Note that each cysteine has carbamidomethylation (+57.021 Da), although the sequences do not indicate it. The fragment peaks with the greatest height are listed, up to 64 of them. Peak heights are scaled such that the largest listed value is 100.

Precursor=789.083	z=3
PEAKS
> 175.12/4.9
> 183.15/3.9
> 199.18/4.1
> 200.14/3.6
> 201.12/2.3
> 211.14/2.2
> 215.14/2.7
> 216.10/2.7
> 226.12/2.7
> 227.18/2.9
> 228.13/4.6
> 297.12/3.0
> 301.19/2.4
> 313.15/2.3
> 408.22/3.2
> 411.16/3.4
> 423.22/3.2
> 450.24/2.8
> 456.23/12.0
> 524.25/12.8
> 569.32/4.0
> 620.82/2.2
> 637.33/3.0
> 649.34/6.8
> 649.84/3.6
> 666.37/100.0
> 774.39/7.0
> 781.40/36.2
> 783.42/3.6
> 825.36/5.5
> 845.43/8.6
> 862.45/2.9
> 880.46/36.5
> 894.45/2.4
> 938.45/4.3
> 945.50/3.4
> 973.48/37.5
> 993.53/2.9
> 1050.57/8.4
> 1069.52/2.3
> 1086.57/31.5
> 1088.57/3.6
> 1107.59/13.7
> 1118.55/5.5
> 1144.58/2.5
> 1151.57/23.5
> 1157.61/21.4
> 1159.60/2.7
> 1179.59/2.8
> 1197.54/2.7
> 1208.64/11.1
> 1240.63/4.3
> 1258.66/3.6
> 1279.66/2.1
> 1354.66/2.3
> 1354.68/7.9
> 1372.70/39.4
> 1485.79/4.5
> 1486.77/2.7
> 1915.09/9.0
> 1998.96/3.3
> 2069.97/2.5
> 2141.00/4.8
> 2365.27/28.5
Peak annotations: y1 (175.12), PI-CO internal (183.15), LL-CO internal (199.18), NL-CO internal (200.14), PI internal (211.14), TGG internal (216.10), LL internal (227.18), NL internal (228.13), b3 (297.12), b4 (411.16), b8²⁺ (423.22), y4 (456.23), b5 (524.25), y5 (569.32), b12-H2O²⁺ (620.82), b6 (637.33), y6-NH3 (649.34), b13-NH3²⁺ (649.84), y6 (666.37), b7 (774.39), y7 (781.40), prec-NH3³⁺ (783.42), b8 (845.43), y8-H2O (862.45), y8 (880.46), a9 (945.50), b9 (973.48), y10 (1050.57), b10 (1086.57), y11 (1107.59), b11 (1157.61), y12 (1208.64), b12-H2O (1240.63), b12 (1258.66), y13 (1279.66), b14-H2O (1354.68), b14 (1372.70), b15 (1485.79)
Rank 1: [Gln->pyro-Glu]-QGQNLLHAQLATGGIVDPIGSHR
Assignment confidence: confident
PTMs: cyclisation to pyroglutamate on the N-terminus | Calculated mass: 2364.2298 Da | Backbone bonds with an ion: 18 of 22 | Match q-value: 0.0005 | Protein's organism: Danio rerio | Observed mass: 2364.227 Da

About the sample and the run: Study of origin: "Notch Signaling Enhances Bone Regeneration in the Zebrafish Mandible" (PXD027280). Sample origin: Danio rerio. Experimental condition: material: regenerating mandible tissue. The digest was prepared with trypsin. Instrument = Q Exactive HF. Fragment peaks have been charge-reduced to 1+ wherever their charge could be determined.